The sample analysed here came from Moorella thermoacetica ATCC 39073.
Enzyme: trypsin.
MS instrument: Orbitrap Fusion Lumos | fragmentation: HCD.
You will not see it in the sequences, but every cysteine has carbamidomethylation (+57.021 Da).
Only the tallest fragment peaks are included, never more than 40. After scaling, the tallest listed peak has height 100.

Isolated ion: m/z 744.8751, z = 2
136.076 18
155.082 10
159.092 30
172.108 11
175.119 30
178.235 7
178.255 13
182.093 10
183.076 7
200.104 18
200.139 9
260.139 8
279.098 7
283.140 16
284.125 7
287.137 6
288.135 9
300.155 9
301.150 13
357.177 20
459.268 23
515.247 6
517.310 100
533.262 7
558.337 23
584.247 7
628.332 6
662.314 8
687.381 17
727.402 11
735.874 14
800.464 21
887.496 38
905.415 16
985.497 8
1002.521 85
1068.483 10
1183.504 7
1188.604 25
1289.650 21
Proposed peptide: QATWDSLEVGQVR [99%]
Calculated monoisotopic mass: 1487.7369 Da; Precursor error: -0.8 ppm; Share of listed intensity explained: 62%; Backbone bonds with an ion: 9 of 12; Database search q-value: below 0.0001; Taxon: Neomoorella thermoacetica; Precursor neutral mass: 1487.736 Da; Residues whose order the peaks leave open: Q1-A2, G10-V12
What each peak is: imm W 159.092, a2 172.108, y1 175.119, b2-H2O 182.093, b2-NH3 183.076, b2 200.104, TW-CO internal 260.139, b3-H2O 283.140, b3-NH3 284.125, TW internal 288.135, b3 301.150, y4 459.268, y5 558.337, b5-H2O 584.247, y6 687.381, p-H2O++ 735.874, y7 800.464, y8 887.496, y9-NH3 985.497, y9 1002.521, y10 1188.604, y11 1289.650